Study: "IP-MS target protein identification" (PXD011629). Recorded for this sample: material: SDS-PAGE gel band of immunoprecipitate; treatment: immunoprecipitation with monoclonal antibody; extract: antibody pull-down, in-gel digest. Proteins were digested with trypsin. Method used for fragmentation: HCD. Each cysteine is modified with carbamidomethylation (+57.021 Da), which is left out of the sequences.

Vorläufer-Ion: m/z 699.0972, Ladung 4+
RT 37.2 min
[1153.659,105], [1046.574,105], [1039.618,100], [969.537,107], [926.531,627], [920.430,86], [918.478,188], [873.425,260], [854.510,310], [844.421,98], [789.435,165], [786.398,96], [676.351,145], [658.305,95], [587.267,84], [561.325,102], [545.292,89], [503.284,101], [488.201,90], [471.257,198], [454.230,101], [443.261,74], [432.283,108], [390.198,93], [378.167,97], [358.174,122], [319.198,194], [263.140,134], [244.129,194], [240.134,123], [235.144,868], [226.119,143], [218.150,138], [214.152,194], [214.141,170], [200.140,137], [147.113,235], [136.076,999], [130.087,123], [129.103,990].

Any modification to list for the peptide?
No, there is none to report.

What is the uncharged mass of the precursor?
2792.360 Da, from (m/z − 1.00728) × 4.

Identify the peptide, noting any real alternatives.
YVDEKDVAKPSEEEQKELDEITAK - firm

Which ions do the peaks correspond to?
136.076 is imm Y; 129.103 is y1-H2O; 235.144 is a2; 873.425 is y15(2+); 147.113 is y1; 244.129 is internal KD; 319.198 is y3; 918.478 is y8; 789.435 is y7; 676.351 is y6; 218.150 is y2; 200.140 is y2-H2O; 263.140 is b2; 130.087 is y1-NH3; 432.283 is y4; 1046.574 is y9; 561.325 is y5; 844.421 is y22(3+); 378.167 is b3; 488.201 is internal DEKD; 920.430 is b8

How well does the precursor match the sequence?
Theory gives m/z 699.0974; the error is then -0.2 ppm.